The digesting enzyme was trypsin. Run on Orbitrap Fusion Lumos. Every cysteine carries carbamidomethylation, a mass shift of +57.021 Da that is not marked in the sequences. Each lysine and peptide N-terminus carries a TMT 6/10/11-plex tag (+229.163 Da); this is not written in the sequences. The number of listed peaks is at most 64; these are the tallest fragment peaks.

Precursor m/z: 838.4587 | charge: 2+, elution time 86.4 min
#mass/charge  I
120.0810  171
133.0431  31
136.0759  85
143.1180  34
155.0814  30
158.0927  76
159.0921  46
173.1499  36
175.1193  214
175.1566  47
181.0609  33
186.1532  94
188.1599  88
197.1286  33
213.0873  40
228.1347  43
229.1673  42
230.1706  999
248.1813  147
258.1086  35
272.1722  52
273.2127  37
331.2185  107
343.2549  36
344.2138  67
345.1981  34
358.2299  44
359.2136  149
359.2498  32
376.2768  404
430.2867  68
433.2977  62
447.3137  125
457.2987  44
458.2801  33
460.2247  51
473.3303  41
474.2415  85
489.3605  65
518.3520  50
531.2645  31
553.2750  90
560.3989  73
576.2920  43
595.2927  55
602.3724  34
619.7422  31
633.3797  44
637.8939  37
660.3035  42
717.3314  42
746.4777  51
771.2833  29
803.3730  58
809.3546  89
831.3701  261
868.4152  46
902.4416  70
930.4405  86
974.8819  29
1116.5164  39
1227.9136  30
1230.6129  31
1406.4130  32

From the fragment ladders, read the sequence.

Precursor at m/z 838.4587 and 2+, hence neutral mass 1674.903 Da.

y ions read from the C-terminal end; the starting point is water plus a proton (19.018):
y1 376.2768: +357.2590 = K(+229.16)
y2 447.3137: +71.0369 = A
y3 560.3989: +113.0852 = L/I
y4 746.4777: +186.0788 = W
Mass difference, last y ion to MH+: 929.43 = a gap, not read here

b series, reading in from the N-terminus, initial value a proton (1.007):
b1 359.2136: +358.2063 = E with the terminal +229.16
b2 474.2415: +115.0279 = D
b3 531.2645: +57.0230 = G
b4 660.3035: +129.0390 = E
b5 717.3314: +57.0279 = G
b6 831.3701: +114.0387 = N
b7 930.4405: +99.0704 = V
b8 1116.5164: +186.0759 = W
Remainder from the last b ion to MH+ minus water: 541.38 = a gap, not read here

The peptide in the match is EDGEGNVWIAK, at 1674.898 Da by calculation. Caveat: nothing in these steps tells L from I.

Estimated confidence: near certain
Fragment matches:
- y1, 376.2768
- y2, 447.3137
- y3, 560.3989
- y4, 746.4777
- b1, 359.2136
- b2, 474.2415
- b3, 531.2645
- b4, 660.3035
- b5, 717.3314
- b6, 831.3701
- b7, 930.4405
- b8, 1116.5164
- y1-NH3, 359.2498
- y2-NH3, 430.2867
- a1, 331.2185
- a6, 803.3730
- a7, 902.4416
- immonium W, 159.0921
- cleaved tag, 230.1706